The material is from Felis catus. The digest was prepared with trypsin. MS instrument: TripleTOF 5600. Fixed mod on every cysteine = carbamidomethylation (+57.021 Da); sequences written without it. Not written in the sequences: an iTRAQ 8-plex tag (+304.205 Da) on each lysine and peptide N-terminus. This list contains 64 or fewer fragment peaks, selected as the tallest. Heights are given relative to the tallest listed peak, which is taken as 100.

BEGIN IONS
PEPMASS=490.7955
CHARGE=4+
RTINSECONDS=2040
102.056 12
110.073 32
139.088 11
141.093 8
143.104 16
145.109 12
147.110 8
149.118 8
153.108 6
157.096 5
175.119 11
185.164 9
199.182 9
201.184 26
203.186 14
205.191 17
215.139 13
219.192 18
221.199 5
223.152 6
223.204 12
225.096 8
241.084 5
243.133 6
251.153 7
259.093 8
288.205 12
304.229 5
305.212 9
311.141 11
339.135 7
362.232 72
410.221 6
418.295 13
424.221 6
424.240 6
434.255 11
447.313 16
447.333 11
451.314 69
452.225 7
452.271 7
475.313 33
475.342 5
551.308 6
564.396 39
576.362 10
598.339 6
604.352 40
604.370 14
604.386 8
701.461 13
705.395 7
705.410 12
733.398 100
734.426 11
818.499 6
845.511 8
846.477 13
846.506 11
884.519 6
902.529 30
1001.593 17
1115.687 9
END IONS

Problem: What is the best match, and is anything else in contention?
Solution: {"GLEELLVGGSHLK": 0.99}

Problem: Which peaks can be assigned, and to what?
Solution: internal VG = 157.10, internal SH = 225.10, internal LE = 243.13, intact tag = 305.21, internal GGSH = 339.14, b1 = 362.23, a2 = 447.31, y1 = 451.31, b2 = 475.31, y2 = 564.40, a3 = 576.36, b3 = 604.35, y3 = 701.46, b4 = 733.40, y11-18^2 = 734.43, y5 = 845.51, b5 = 846.48, y6-18 = 884.52, y6 = 902.53, y7 = 1001.59

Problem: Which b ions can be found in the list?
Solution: b1, b2, b3, b4 and b5.

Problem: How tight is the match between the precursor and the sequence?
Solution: The calculated m/z is 490.7976, so the error is -4.4 ppm.

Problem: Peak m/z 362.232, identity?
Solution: m/z 362.232 is labelled b1, which refers to the first residue (G), charge 1+.

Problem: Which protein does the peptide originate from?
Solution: VWFA domain-containing protein (COL6A1, A0ABI8AFY4), residues 136 to 148.